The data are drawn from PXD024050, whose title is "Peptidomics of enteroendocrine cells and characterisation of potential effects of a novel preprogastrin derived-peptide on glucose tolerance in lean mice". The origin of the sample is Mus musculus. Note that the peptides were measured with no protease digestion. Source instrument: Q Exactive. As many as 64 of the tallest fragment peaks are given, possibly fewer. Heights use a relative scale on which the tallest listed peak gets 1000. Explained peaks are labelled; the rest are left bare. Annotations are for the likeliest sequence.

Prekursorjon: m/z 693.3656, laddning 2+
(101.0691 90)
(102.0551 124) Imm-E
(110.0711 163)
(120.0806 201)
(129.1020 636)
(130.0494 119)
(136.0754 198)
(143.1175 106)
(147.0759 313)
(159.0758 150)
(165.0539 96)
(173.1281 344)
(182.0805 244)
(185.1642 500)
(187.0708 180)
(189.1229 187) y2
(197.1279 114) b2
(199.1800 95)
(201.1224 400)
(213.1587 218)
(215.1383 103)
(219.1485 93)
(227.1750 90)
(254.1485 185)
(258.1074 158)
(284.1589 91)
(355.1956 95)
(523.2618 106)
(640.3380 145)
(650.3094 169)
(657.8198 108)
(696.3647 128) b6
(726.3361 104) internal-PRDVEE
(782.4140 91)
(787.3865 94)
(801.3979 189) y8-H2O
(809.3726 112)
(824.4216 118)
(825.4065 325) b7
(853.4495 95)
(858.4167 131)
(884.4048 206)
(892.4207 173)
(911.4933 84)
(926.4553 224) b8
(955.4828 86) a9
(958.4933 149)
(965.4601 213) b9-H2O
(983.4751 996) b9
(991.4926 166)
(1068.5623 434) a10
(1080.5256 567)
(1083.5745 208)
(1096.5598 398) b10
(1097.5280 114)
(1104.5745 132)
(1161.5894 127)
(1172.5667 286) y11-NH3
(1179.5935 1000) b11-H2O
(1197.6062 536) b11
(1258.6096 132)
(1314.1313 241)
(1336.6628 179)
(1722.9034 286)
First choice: VPRDVEETGITVA
Confidence: 99%
Alternative assignments: none close
Modified residues: none
Calculated mass: 1384.7198 Da
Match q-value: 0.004
Protein: Zinc finger CCCH domain-containing protein 15 (Zc3h15, Q3TIV5)
Location: 338-350
Precursor neutral mass: 1384.717 Da
Order not shown by the fragments: V1-P2, R3-E6, V12-A13